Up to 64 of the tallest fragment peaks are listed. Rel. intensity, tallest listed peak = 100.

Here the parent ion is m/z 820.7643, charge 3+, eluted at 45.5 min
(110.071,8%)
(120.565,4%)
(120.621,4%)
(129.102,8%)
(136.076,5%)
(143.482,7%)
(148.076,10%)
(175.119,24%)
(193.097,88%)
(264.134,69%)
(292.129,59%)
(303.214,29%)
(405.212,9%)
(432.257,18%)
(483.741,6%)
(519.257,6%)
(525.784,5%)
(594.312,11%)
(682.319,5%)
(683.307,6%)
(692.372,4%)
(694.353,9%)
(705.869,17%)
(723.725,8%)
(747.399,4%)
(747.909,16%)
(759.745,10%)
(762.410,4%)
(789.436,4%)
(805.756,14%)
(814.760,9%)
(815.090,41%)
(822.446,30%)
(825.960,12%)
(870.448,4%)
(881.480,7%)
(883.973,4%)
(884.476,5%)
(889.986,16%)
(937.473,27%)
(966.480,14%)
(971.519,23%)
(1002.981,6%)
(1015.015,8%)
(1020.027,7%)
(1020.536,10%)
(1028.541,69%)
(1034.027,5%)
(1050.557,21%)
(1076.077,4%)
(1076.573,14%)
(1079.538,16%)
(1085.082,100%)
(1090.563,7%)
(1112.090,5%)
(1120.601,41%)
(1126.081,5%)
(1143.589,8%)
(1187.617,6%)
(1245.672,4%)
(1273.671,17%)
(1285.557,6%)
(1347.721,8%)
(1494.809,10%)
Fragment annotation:
y17^2: 1085.082
a1: 193.097
y16^2: 1028.541
a2: 264.134
b2: 292.129
precursor-NH3^3: 815.090
y18^2: 1120.601
y6: 822.446
y2: 303.214
y7: 937.473
y1: 175.119
y15^2: 971.519
y8: 1050.557
y3: 432.257
b11^2: 705.869
b10: 1273.671
b17^2: 1079.538
y12^2: 747.909
y14^2: 889.986
y17-NH3^2: 1076.573
b7: 966.480
y13^2: 825.960
y9^2: 594.312
y16-NH3^2 13C: 1020.536
y12: 1494.809
b3: 405.212
y5: 694.353
precursor-H2O^3: 814.760
y17^3: 723.725
b16^2: 1015.015
imm. H: 110.071
b18^2: 1143.589
y14-NH3^2: 881.480
y16-NH3^2: 1020.027
b4: 519.257
y9: 1187.617
b7^2: 483.741
imm. Y: 136.076
y18-NH3^2: 1112.090
b14^2 13C: 884.476
y8^2: 525.784
b5: 682.319
b12^2: 762.410
y18^3: 747.399
y17-H2O^2: 1076.077
a10: 1245.672
b14^2: 883.973
Best candidate: (+57.02)-YALNYQRPPLHIDKFDEKR
Chance of being right: 80%
Observed mass: 2459.271 Da

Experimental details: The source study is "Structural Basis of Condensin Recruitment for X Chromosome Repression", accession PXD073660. Sample source (organism): Caenorhabditis elegans. Conditions of this sample: treatment: BS3 cross-linking; dose: 0.5 mM BS3; extract: in-gel trypsin digest of cross-linked bands. Peptides were generated by digestion with trypsin. Spectra from Orbitrap Ascend.